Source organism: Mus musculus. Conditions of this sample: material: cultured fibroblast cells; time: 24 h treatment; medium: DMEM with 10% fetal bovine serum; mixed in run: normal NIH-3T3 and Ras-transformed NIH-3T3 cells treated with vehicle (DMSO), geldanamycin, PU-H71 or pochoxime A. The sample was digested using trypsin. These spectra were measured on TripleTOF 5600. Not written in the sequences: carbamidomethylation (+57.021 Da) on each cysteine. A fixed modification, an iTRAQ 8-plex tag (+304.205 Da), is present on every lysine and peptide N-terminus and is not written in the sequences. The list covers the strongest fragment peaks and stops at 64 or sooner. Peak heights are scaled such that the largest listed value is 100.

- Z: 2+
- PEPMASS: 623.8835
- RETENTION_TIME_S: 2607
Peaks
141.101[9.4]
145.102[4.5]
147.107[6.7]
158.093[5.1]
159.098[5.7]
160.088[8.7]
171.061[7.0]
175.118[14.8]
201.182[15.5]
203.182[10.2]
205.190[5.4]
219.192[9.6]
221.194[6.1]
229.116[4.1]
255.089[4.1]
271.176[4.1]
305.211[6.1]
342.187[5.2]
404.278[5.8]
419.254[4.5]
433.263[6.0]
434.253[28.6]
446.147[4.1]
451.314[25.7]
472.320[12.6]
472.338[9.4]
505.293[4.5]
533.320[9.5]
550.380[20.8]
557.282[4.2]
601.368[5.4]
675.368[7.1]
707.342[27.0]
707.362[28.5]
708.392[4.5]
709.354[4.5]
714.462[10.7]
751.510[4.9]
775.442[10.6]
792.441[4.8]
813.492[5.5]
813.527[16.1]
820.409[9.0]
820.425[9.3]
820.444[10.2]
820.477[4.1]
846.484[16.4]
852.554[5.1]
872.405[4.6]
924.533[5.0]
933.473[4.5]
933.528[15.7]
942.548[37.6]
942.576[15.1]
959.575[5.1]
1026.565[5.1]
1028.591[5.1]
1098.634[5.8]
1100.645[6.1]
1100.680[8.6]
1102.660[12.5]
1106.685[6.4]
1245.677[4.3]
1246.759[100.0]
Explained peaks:
* 158.093 = y1-NH3
* 175.118 = y1
* 271.176 = y2-NH3
* 305.211 = whole tag
* 434.253 = b1
* 472.320 = y4
* 533.320 = b2
* 601.368 = y5
* 714.462 = y6
* 775.442 = b4
* 813.527 = y7
* 846.484 = b5
* 959.575 = b6
* 1246.759 = parent
Peptide: EVIEALLR
ID confidence: very high
Could also be: -
Modified residues: only the fixed ones
Chemical formula: C49[13C]7H99N14[15N]O16
Theoretical neutral mass: 1245.7599 Da
Intensity explained: 35%
Observed mass: 1245.752 Da